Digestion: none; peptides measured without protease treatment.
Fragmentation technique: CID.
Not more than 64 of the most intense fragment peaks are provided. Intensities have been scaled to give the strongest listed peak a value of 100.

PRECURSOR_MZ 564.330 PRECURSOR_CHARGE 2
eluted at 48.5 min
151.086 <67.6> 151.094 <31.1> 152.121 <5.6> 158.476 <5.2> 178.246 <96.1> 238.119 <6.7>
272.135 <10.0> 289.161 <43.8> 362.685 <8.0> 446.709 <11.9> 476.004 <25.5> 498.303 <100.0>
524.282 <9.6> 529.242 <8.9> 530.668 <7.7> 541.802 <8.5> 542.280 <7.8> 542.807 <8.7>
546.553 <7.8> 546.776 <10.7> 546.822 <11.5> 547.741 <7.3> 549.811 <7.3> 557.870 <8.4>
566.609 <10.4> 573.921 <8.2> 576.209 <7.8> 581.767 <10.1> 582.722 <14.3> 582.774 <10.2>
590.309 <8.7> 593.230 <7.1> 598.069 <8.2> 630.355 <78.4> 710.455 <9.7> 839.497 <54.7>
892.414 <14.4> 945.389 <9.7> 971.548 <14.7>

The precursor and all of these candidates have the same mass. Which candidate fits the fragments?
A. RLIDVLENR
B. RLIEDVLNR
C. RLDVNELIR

The answer is A. A count of matched b and y ions gives 6 for A, 3 for B and 1 for C.

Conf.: 98%
Fragment ions:
- y2-NH3, 272.14
- y2, 289.16
- b4, 498.30
- y5, 630.36
- b6, 710.46
- b7, 839.50
- y8, 971.55